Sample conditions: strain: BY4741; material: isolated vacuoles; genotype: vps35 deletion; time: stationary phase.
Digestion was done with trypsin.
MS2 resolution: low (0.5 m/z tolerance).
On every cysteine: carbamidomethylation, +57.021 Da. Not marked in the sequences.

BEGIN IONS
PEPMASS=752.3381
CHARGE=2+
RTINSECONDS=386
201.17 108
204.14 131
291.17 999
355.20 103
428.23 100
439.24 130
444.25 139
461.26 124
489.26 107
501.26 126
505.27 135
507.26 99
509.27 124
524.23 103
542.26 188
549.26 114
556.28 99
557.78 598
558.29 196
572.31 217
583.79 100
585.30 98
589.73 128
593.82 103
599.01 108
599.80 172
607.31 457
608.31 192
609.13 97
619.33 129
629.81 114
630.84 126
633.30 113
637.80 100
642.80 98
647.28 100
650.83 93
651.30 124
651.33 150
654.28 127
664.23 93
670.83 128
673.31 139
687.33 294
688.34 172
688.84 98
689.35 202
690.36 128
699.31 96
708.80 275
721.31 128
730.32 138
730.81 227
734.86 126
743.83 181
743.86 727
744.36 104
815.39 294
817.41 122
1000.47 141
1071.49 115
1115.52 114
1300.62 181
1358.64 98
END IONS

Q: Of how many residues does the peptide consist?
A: A total of 14 residues.

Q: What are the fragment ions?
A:
204.14  y2+
291.17  y3+
355.20  b3-H2O+
444.25  b4+
557.78  b10++
572.31  b5+
607.31  b11++
687.33  b6+
688.34  b6+ 13C
689.35  y7+
815.39  b7+
817.41  y8+
1000.47  b9+
1300.62  b12+

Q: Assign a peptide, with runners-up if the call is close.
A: KEDAQDQANNVSGQ (secure, 99%)

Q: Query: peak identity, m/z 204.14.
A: m/z 204.14 is labelled y2+, which refers to the last 2 residues (GQ), charge 1+.

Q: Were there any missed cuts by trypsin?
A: 1, on the C-terminal side of K1.

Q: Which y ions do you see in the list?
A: y2, y3, y7 and y8.